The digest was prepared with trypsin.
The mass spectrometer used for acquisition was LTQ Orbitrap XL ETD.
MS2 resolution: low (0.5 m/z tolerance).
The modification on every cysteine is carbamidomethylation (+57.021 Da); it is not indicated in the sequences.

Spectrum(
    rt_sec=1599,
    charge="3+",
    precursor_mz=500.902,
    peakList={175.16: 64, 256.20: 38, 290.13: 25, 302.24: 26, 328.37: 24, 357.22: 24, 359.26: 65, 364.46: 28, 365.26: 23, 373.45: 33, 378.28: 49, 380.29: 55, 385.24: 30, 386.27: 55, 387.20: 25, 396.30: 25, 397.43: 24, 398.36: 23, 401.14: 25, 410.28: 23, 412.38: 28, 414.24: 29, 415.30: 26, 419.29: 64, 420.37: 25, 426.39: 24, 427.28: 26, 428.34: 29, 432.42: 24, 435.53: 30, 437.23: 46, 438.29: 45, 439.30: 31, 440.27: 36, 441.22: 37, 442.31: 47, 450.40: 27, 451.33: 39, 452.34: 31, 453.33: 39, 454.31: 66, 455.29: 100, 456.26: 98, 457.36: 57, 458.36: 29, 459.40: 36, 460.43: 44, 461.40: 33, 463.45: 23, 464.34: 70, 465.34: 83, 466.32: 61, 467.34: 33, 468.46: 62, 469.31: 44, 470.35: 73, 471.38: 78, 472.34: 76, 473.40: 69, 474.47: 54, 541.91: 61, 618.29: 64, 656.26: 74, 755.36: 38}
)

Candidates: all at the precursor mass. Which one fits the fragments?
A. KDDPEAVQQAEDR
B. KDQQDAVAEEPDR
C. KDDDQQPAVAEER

Choice A (KDDPEAVQQAEDR).

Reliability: confident
Ions assigned: 175.16 -> y1, 290.13 -> y2, 419.29 -> y3, 618.29 -> y5, 359.26 -> b3, 656.26 -> b6, 755.36 -> b7, 378.28 -> b7(2+), 442.31 -> b8(2+), 541.91 -> b10(2+), 401.14 -> y3-18, 420.37 -> y3 iso1